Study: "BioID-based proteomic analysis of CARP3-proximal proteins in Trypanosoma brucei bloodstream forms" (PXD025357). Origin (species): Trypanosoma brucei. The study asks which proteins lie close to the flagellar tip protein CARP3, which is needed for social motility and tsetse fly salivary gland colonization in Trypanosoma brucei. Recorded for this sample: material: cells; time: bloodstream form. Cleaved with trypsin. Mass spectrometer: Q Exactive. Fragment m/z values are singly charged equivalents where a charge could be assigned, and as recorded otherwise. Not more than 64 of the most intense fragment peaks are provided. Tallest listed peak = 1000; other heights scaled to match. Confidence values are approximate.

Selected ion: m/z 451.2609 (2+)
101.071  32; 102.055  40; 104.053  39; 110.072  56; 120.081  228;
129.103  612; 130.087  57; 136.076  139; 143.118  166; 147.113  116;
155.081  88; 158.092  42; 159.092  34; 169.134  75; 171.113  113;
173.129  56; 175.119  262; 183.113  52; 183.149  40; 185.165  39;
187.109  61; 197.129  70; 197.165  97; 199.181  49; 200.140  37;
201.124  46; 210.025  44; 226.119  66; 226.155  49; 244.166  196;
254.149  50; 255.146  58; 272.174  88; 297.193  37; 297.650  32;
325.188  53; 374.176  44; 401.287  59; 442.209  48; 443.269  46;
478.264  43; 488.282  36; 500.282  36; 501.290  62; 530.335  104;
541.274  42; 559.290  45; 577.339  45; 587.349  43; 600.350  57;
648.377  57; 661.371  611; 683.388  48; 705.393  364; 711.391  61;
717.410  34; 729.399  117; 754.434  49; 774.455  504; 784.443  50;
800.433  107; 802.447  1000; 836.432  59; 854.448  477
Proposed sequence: VPGAVSFPK
Chance of being right: 0.99
Mass error: +0.4 ppm
Intensity explained: 42%
Bond coverage: 7 of 8
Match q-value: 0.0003
Residues the ladder does not order: S6-F7
Labelled peaks:
101.071  32 [?]; 102.055  40 [?]; 104.053  39 [?]; 110.072  56 [?]; 120.081  228 [Imm-F];
129.103  612 [y(1)-H2O]; 130.087  57 [y(1)-NH3]; 136.076  139 [?]; 143.118  166 [?]; 147.113  116 [y(1)];
155.081  88 [?]; 158.092  42 [?]; 159.092  34 [?]; 169.134  75 [a(2)]; 171.113  113 [?];
173.129  56 [?]; 175.119  262 [?]; 183.113  52 [?]; 183.149  40 [?]; 185.165  39 [?];
187.109  61 [?]; 197.129  70 [b(2)]; 197.165  97 [?]; 199.181  49 [?]; 200.140  37 [?];
201.124  46 [?]; 210.025  44 [?]; 226.119  66 [internal-PGA]; 226.155  49 [a(3)]; 244.166  196 [y(2)];
254.149  50 [b(3)]; 255.146  58 [?]; 272.174  88 [?]; 297.193  37 [a(4)]; 297.650  32 [?];
325.188  53 [b(4)]; 374.176  44 [?]; 401.287  59 [?]; 442.209  48 [?]; 443.269  46 [?];
478.264  43 [y(4)]; 488.282  36 [?]; 500.282  36 [?]; 501.290  62 [?]; 530.335  104 [?];
541.274  42 [?]; 559.290  45 [internal-PGAVSF]; 577.339  45 [y(5)]; 587.349  43 [?]; 600.350  57 [?];
648.377  57 [y(6)]; 661.371  611 [?]; 683.388  48 [?]; 705.393  364 [y(7)]; 711.391  61 [?];
717.410  34 [?]; 729.399  117 [?]; 754.434  49 [?]; 774.455  504 [?]; 784.443  50 [y(8)-H2O];
800.433  107 [?]; 802.447  1000 [y(8)]; 836.432  59 [?]; 854.448  477 [?]